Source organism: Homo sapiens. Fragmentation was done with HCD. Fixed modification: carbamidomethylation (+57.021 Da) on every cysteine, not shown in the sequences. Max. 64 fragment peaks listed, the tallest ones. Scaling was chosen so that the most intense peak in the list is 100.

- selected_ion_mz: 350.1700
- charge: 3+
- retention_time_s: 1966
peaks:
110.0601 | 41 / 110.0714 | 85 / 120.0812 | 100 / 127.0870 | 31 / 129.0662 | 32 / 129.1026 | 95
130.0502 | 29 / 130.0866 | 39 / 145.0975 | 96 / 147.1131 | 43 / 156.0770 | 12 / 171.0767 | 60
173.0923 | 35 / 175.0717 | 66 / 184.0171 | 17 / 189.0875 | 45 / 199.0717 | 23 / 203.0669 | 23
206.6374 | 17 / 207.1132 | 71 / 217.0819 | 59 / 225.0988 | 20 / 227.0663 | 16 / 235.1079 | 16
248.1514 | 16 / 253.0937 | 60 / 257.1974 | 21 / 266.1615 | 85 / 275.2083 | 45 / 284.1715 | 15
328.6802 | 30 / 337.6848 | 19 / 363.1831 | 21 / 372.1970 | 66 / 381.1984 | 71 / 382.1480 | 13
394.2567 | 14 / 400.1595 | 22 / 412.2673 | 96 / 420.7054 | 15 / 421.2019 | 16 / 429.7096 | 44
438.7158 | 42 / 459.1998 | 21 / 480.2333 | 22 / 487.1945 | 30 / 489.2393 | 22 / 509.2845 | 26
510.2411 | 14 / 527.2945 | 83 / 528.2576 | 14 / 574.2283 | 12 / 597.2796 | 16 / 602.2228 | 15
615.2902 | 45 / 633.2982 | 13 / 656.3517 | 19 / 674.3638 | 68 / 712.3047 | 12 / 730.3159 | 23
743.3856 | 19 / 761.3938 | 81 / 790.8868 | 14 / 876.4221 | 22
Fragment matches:
110.0714 → imm(H)
120.0812 → imm(F)
129.1026 → y1-H2O
130.0866 → y1-NH3
145.0975 → a2
147.1131 → y1
173.0923 → b2
175.0717 → int(DS-CO)
189.0875 → int(TD-CO)
199.0717 → int(TD-H2O)
203.0669 → int(DS)
206.6374 → y3++
207.1132 → int(SF-CO)
217.0819 → int(TD)
225.0988 → int(DH-CO)
235.1079 → int(SF)
253.0937 → int(DH)
257.1974 → y2-H2O
266.1615 → int(HK)
275.2083 → y2
328.6802 → y5-H2O++
337.6848 → y5++
372.1970 → y6-H2O++
381.1984 → y6++
394.2567 → y3-H2O
400.1595 → int(FDH)
412.2673 → y3
429.7096 → y7-H2O++
438.7158 → y7++
480.2333 → y8-H2O++
487.1945 → int(SFDH)
489.2393 → y8++
509.2845 → y4-H2O
527.2945 → y4
528.2576 → int(FDHK)
656.3517 → y5-H2O
674.3638 → y5
743.3856 → y6-H2O
761.3938 → y6
876.4221 → y7
Leading candidate: ATDSFDHKK [0.90]
Modifications: none
Formula: C45H69N13O16
Matched intensity: 78%
Bond coverage: 8 of 8
Protein match: Parvalbumin alpha (PVALB, P20472)
Organism: Homo sapiens